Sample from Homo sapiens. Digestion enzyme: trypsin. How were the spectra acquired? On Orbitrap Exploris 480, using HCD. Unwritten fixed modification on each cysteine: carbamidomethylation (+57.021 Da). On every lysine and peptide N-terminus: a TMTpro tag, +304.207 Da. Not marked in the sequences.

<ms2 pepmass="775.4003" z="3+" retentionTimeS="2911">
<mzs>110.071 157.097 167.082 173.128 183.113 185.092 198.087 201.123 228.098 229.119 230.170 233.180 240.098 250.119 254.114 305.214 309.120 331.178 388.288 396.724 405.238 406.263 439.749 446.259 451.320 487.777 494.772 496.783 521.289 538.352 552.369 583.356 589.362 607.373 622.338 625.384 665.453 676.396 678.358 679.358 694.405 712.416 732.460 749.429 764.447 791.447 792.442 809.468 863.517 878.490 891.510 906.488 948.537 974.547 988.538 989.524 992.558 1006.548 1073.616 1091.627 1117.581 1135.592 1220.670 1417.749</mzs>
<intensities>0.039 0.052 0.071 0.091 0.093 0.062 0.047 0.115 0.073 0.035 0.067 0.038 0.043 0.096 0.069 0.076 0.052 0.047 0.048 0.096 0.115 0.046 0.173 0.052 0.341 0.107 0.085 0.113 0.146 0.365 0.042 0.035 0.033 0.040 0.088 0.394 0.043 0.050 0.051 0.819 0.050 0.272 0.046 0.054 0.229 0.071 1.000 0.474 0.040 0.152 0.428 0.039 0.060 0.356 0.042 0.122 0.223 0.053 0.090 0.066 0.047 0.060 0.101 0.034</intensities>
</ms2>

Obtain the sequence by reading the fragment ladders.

For the precursor at m/z 775.4003 in charge state 3+, the neutral mass is 2323.179 Da.

y ladder, starting at 19.018 for water plus a proton, read from the C-terminus:
y1 451.320: +432.302 = K(+304.21)
y2 538.352: +87.032 = S
y3 625.384: +87.032 = S
y4 712.416: +87.032 = S
y5 809.468: +97.052 = P
MH+ exceeds the last y ion by 1514.72, corresponding to a gap that this step does not resolve

b series, read from the N-terminus, starting from a proton (1.007):
b1 406.263: +405.256 = T with the terminal +304.21
b2 521.289: +115.026 = D
b3 622.338: +101.049 = T
b4 679.358: +57.020 = G
b5 792.442: +113.084 = L/I
b6 891.510: +99.068 = V
b7 992.558: +101.048 = T
b8 1091.627: +99.069 = V
b9 1220.670: +129.043 = E

The complement of y 809.468 lies 295.06 from b 1220.670: a gap that this step does not resolve

So far the sequence reads TDTGLVTVE(295.06 Da)PSSSK, with masses in place of the unread parts. L stands for leucine or isoleucine, which have the same mass.

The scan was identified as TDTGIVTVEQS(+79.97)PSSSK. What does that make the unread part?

The gap of 295.06 is QS(+79.97), calculated 295.057.
Its calculated mass is 2323.181 Da, and the precursor gives 2323.179.

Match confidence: 99%
Explained peaks: 792.442 = b5, 679.358 = b4, 809.468 = y5, 891.510 = b6, 625.384 = y3, 538.352 = y2, 974.547 = b7-H2O, 451.320 = y1, 712.416 = y4, 764.447 = a5, 992.558 = b7, 439.749 = y6-H3PO4++, 878.490 = y6-H3PO4, 521.289 = b2, 201.123 = internal VT, 405.238 = y5++, 1220.670 = b9, 396.724 = y5-NH3++, 183.113 = internal VT-H2O, 173.128 = internal VT-CO, 1073.616 = b8-H2O, 622.338 = b3, 305.214 = tag ion, 167.082 = internal PS-H2O, 1091.627 = b8, 185.092 = internal PS, 1135.592 = y8-H3PO4, 1006.548 = y7-H3PO4, 157.097 = internal PS-CO, 694.405 = y4-H2O, 406.263 = b1, 607.373 = y3-H2O, 863.517 = a6, 229.119 = internal VE, 1417.749 = b11-H3PO4